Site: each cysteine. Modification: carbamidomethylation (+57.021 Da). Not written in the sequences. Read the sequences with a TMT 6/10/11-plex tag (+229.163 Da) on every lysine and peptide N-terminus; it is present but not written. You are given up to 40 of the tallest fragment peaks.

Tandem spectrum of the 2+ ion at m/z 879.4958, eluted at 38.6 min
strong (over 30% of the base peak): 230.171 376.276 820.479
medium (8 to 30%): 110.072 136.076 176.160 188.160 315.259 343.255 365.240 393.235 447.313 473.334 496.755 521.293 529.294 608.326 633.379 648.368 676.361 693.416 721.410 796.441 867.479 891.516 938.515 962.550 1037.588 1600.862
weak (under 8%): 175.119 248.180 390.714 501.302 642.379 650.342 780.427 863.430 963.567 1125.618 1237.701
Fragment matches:
- 230.171: intact tag
- 376.276: y1
- 820.479: b5
- 721.410: b4
- 608.326: b3
- 938.515: y7
- 393.235: b1
- 447.313: y2
- 891.516: b6
- 633.379: y4
- 521.293: b2
- 962.550: b7
- 796.441: y5
- 867.479: y6
- 1037.588: y8
- 365.240: a1
- 136.076: imm Y
- 693.416: a4
- 1237.701: y10
- 1125.618: b8
Candidate sequences:
1. YQSLVAAYGEAK | 99%
Calculated monoisotopic mass: 1756.9765 Da | Precursor mass error: +0.3 ppm | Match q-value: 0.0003 | Source protein: Myomesin-2 (MYOM2, P54296) | Position in protein: 89-100 | Organism: Homo sapiens

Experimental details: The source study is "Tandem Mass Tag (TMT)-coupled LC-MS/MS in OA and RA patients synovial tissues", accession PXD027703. The sample is from Homo sapiens. Experimental condition: run type: fraction series; material: synovial tissue; mixed groups: rheumatoid arthritis pools and osteoarthritis pools; extract: high pH reversed-phase peptide fraction. Digestion of the proteins employed trypsin. Instrument: Q Exactive (fragmentation by HCD).